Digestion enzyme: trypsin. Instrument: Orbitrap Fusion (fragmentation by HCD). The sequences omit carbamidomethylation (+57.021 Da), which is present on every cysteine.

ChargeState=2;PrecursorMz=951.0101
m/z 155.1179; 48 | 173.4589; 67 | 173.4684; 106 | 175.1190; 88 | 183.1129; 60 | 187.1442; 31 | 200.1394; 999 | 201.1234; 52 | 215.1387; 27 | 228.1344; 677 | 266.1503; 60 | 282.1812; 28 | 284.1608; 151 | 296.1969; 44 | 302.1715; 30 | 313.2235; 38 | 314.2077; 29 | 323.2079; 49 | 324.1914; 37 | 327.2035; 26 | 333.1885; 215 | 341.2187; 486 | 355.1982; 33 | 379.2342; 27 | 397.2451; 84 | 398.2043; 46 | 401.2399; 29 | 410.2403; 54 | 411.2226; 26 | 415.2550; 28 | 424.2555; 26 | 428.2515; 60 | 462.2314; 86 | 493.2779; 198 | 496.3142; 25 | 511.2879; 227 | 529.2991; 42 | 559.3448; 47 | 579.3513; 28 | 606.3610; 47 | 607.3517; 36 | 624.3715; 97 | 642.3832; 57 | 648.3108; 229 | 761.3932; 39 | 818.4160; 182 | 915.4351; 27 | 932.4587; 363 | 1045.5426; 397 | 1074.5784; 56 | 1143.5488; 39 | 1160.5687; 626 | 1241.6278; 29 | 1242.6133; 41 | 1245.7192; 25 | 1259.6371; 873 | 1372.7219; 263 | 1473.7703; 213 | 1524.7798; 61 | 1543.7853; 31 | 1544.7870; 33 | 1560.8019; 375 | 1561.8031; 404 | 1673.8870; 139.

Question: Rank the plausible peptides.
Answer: NILSTIVDINGIWEGTR (0.99)

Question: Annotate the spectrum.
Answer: a2 at 200.1394; y11 at 1259.6371; b2 at 228.1344; y10 at 1160.5687; b3 at 341.2187; y14 M+1 at 1561.8031; y9 at 1045.5426; y14 at 1560.8019; y8 at 932.4587; y12 at 1372.7219; y5 at 648.3108; b5-H2O at 511.2879; y3 at 333.1885; y13 at 1473.7703; y7 at 818.4160; internal-LST-H2O at 284.1608; y15 at 1673.8870; b6-H2O at 624.3715; y1 at 175.1190; y4 at 462.2314; b4 at 428.2515; internal-LS-H2O at 183.1129; b6 at 642.3832; b4-H2O at 410.2403; internal-LS at 201.1234; b3-H2O at 323.2079; internal-ILS-H2O at 296.1969; b5 at 529.2991; y11-NH3 at 1242.6133; y10-NH3 at 1143.5488; y6 at 761.3932; a3 at 313.2235; b3-NH3 at 324.1914; y14-NH3 M+1 at 1544.7870; y14-NH3 at 1543.7853; internal-TI-CO at 187.1442; internal-LST at 302.1715; y11-H2O at 1241.6278; internal-STIV at 401.2399; internal-ILS at 314.2077; internal-ILST at 415.2550; y8-NH3 at 915.4351; internal-TI at 215.1387; b4-NH3 at 411.2226

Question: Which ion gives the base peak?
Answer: Peak m/z 200.1394 -> a2: the first 2 residues (NI), charge 1+, minus CO.